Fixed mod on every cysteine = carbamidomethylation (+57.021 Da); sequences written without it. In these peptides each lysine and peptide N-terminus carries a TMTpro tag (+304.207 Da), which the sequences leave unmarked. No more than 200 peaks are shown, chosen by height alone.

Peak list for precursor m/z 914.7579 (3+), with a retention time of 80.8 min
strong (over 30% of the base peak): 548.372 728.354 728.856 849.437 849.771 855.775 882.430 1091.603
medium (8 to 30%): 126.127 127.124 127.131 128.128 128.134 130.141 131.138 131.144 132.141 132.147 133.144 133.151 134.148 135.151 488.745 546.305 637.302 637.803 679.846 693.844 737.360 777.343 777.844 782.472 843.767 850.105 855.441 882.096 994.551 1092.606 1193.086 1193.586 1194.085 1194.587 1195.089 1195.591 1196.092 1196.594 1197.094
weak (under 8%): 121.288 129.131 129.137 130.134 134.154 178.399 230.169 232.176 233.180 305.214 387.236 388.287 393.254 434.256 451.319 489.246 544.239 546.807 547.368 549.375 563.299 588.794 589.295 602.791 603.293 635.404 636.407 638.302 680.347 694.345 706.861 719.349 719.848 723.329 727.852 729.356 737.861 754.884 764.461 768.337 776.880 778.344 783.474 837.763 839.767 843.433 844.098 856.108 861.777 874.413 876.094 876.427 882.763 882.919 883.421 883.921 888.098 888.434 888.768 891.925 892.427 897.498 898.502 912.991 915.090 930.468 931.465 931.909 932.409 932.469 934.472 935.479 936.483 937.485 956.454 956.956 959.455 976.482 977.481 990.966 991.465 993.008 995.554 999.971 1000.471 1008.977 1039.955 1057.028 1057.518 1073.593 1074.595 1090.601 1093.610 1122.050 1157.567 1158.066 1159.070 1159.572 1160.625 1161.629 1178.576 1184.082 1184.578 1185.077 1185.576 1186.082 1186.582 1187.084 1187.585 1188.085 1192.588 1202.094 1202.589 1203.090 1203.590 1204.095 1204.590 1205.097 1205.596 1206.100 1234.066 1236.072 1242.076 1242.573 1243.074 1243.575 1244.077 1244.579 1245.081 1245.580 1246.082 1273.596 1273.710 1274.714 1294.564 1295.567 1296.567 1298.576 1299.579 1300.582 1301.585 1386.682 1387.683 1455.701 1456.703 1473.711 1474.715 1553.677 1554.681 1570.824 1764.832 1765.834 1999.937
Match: EECPRPMS[Phospho]IS[Phospho]PPDFSPK (prob. 99%)
Modifications: phosphorylation on S8 and phosphorylation on S10
Elemental formula: C101[13C]14H184N24[15N]4O40P2S2
Theoretical neutral mass: 2741.2492 Da
Share of listed intensity explained: 42%
Organism: Homo sapiens
Observed mass: 2741.252 Da
Assigned peaks: y7 1091.603, prec-H3PO4+++ isotope 882.430, y2 548.372, y7 isotope 1092.606, b10-H3PO4++ 777.343, b8-H3PO4++ 637.302, b10-H3PO4++ isotope 777.844, prec-H3PO4+++ 882.096, y4 782.472, reporter 131.144, reporter 131.138, b8-H3PO4++ isotope 637.803, reporter 132.147, reporter 128.134, reporter 130.141, reporter 127.124, reporter 132.141, reporter 133.144, reporter 133.151, reporter 127.131, reporter 134.148, b9-H3PO4++ 693.844, reporter 128.128, reporter 126.127, reporter 135.151, y6 994.551, b5++ 488.745, y7++ 546.305, reporter 130.134, reporter 129.131, y3 635.404, reporter 129.137, reporter 134.154, b9-H3PO4++ isotope 694.345, y2 isotope 549.375, b3 723.329, prec-H3PO4+++ 2nd isotope 882.763, y1 451.319, b7++ 602.791, b2 563.299, y7++ isotope 546.807, b5 976.482, y5 897.498, y4 isotope 783.474, b5++ isotope 489.246, y6 isotope 995.554, b1 434.256, b10-H3PO4 1553.677, b13-H3PO4++ 931.909, y7-H2O 1073.593, tag ion 305.214, y8-H3PO4 1160.625, b13-H3PO4++ isotope 932.409, b5-NH3 959.455, b8-H3PO4 1273.596, b7++ isotope 603.293, internal PPDFS 544.239, y7-H2O isotope 1074.595, b10-H3PO4 isotope 1554.681, b8-H3PO4++ 2nd isotope 638.302, b9-H3PO4 1386.682, y8-H3PO4 isotope 1161.629, b10-H3PO4++ 2nd isotope 778.344, y9-H3PO4 1273.710, y7 2nd isotope 1093.610, y3 isotope 636.407, y4-H2O 764.461, b5 isotope 977.481, y5 isotope 898.502, b9-H3PO4 isotope 1387.683, y9-H3PO4 isotope 1274.714

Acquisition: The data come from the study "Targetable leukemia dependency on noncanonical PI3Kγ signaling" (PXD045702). Source organism: Homo sapiens. Sample details: extract: phosphopeptide enrichment (Fe-NTA). Digestion of the proteins employed trypsin. For these measurements the instrument was Orbitrap Fusion Lumos and fragmentation was done by HCD.